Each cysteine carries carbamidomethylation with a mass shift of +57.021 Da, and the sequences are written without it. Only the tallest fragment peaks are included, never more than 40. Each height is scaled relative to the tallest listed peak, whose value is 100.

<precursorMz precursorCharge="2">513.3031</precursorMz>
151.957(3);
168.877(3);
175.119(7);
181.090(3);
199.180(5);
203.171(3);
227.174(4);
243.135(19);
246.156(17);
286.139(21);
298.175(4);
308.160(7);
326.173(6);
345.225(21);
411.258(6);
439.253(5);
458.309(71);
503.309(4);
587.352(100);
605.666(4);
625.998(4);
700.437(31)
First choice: (pyro)-QTLLELVAR
Probability: 99%
Mods: cyclisation to pyroglutamate on the N-terminus; Formula: C46H80N12O14; Matched intensity: 87%; Bond coverage: 6 of 8
Identified fragments: [(587.352, "y5"), (458.309, "y4"), (700.437, "y6"), (345.225, "y3"), (243.135, "internal LE"), (246.156, "y2"), (175.119, "y1"), (308.160, "b3-18"), (411.258, "a4"), (326.173, "b3"), (439.253, "b4"), (199.180, "internal LL-28"), (227.174, "internal LL"), (298.175, "a3")]

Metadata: Organisms in this study: Spodoptera frugiperda and Trichoplusia ni. Experimental condition: strain: High Five; material: cells; extract: tryptic peptides, high pH reversed-phase prefractionated; method: MaxQuant Andromeda peak list, HCD FTMS. Digestion: trypsin. Fragment peaks have been charge-reduced to 1+ wherever their charge could be determined.